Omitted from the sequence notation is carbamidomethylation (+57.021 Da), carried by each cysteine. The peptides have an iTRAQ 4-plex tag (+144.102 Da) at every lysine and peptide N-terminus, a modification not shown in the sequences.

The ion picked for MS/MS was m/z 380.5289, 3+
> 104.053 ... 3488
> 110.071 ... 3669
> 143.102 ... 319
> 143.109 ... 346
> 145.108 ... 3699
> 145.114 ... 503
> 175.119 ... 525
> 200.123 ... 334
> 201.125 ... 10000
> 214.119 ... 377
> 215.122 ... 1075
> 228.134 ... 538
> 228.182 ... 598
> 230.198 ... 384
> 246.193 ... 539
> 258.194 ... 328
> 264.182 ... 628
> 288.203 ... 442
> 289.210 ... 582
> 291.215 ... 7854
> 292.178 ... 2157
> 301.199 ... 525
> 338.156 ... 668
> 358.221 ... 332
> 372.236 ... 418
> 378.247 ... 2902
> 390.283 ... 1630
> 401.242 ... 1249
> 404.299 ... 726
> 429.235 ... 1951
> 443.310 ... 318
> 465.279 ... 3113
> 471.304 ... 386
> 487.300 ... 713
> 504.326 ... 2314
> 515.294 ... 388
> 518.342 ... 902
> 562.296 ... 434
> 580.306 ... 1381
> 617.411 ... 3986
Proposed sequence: FHMDSSK [0.99]
Chemical formula: C44[13C]6H78N12[15N]2O14S | Calculated mass: 1138.5685 Da | Precursor mass error: -3.1 ppm | Explained intensity: 55% | Bonds covered: 6 of 6 | Species: Mus musculus
Peak assignments: y1 at 291.22, y2 at 378.25, y3 at 465.28, y4 at 580.31, b1 at 292.18, b2 at 429.24, b2^2 at 215.12, b4^2 at 338.16, y4-18 at 562.30, a1 at 264.18, a2 at 401.24, imm. M at 104.05, imm. H at 110.07, tag ion at 145.11

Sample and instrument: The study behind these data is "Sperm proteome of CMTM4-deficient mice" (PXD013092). Sample organism: Mus musculus. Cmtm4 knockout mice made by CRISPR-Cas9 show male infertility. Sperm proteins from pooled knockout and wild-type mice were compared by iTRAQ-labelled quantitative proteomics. Experimental condition: material: sperm; itraq mix: Cmtm4 knockout and wild type. The digestion used trypsin. Acquisition instrument: Q Exactive.